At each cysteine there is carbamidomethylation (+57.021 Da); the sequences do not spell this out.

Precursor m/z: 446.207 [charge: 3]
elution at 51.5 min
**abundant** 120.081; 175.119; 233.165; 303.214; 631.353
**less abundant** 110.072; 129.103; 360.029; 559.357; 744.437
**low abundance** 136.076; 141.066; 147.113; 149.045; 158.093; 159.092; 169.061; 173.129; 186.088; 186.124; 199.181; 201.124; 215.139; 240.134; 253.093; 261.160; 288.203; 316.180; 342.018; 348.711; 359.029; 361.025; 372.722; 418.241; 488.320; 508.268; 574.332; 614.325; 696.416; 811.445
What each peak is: 175.12 y1 +R, 508.27 y3 +FW, 158.09 y1-NH3, 120.08 imm. F, 159.09 imm. W
Potential peptides:
- ENAGDRADFWR (possible)
Measured neutral mass: 1335.599 Da
Likely also present: ANVELDHATLVR/3 at m/z 446.58, with 186.09 b2, 488.32 y4, 559.36 y5, 696.42 y6, 811.45 y7

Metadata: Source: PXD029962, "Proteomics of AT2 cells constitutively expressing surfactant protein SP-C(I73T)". Sample source (organism): Mus musculus. The protein sample was treated with trypsin for digestion. These are HCD spectra acquired on Q Exactive HF.